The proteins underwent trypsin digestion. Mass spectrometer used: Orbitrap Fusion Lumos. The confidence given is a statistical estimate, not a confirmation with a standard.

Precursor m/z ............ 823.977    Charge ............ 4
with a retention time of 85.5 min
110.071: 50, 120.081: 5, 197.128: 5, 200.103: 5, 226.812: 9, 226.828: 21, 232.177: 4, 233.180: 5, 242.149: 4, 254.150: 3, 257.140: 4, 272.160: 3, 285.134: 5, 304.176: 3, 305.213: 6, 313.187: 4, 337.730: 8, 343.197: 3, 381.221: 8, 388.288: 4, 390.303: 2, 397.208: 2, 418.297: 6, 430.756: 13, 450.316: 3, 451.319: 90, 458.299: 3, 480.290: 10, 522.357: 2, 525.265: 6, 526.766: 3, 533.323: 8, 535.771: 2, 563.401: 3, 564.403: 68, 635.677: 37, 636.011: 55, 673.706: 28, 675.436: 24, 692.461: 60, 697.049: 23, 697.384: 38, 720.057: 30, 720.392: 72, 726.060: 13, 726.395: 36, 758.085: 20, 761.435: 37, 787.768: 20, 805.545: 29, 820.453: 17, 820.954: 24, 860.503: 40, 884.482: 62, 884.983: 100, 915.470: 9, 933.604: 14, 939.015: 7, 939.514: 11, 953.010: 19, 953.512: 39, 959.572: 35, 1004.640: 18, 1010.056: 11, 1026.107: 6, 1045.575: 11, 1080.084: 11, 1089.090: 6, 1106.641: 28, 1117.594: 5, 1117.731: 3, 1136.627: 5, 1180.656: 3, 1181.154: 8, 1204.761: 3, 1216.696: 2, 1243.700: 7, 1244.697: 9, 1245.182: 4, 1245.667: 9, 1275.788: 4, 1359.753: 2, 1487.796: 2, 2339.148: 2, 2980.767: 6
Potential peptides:
#1 [+304.2071]-IDEVVVFHPLGEQHIASIAQIQLK[+304.2071]: 99%
Chemical formula: C139[13C]14H248N34[15N]4O41
Theoretical neutral mass: 3291.8840 Da
Intensity explained: 72%
Cleavages seen: 19 of 23
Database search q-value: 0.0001
Neutral mass: 3291.879 Da
Ions assigned:
| m/z | ion |
|---|---|
| 110.071 | immonium H |
| 120.081 | immonium F |
| 200.103 | int AQ |
| 242.149 | int QI |
| 254.150 | int IAS-H2O |
| 257.140 | int FH-CO |
| 272.160 | int IAS |
| 285.134 | int FH |
| 305.213 | tag ion |
| 313.187 | int IAQ |
| 343.197 | int ASIA |
| 390.303 | a1 |
| 397.208 | int PLGE |
| 418.297 | b1 |
| 451.319 | y1 |
| 525.265 | int PLGEQ |
| 533.323 | b2 |
| 564.403 | y2 |
| 635.677 | b14^3+ |
| 636.011 | b14^3+ iso1 |
| 675.436 | y3-NH3 |
| 692.461 | y3 |
| 697.049 | b16^3+ |
| 697.384 | b16^3+ iso1 |
| 726.060 | b17^3+ |
| 761.435 | b4 |
| 805.545 | y4 |
| 820.453 | b12^2+ |
| 820.954 | b12^2+ iso1 |
| 860.503 | b5 |
| 884.482 | b13^2+ |
| 884.983 | b13^2+ iso1 |
| 933.604 | y5 |
| 953.010 | b14^2+ |
| 953.512 | b14^2+ iso1 |
| 959.572 | b6 |
| 1004.640 | y6 |
| 1080.084 | b17-NH3^2+ |
| 1106.641 | b7 |
| 1117.731 | y7 |
| 1180.656 | b19^2+ |
| 1181.154 | b19^2+ iso1 |
| 1204.761 | y8 |
| 1243.700 | b8 |
| 1244.697 | b8 iso1 |
| 1275.788 | y9 |